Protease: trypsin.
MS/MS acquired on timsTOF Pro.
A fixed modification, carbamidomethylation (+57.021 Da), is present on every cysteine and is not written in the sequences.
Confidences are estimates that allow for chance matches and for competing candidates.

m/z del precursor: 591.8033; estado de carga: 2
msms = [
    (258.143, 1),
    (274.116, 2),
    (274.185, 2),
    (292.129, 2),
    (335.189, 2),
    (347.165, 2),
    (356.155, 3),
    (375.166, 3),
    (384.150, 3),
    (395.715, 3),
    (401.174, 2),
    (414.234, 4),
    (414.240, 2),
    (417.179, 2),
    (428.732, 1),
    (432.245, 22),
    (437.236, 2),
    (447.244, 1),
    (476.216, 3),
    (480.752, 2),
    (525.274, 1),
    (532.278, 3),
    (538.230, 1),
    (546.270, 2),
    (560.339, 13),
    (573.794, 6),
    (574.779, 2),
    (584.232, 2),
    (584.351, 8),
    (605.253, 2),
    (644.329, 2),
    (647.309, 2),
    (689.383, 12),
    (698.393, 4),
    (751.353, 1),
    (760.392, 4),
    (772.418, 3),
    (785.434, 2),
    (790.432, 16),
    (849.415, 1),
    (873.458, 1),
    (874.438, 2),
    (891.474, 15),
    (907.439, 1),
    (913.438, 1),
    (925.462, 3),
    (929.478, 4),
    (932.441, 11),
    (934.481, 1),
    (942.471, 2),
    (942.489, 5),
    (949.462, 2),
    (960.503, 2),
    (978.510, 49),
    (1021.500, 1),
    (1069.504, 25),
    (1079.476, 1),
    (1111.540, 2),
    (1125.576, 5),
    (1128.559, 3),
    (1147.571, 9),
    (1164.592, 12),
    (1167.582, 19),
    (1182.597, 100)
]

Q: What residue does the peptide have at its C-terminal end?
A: K, lysine.

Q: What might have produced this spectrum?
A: {"GFSTTEKPTSK": "99%"}

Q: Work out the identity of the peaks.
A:
258.143: int EK
274.116: b3-H2O
292.129: b3
335.189: y3
375.166: b4-H2O
395.715: y7++
414.234: y4-H2O
432.245: y4
437.236: y8-H2O++
476.216: b5-H2O
480.752: y9-H2O++
560.339: y5
605.253: b6-H2O
689.383: y6
751.353: b7
772.418: y7-H2O
790.432: y7
873.458: y8-H2O
874.438: y8-NH3
891.474: y8
932.441: b9-NH3
949.462: b9
960.503: y9-H2O
978.510: y9
1125.576: y10
1182.597: precursor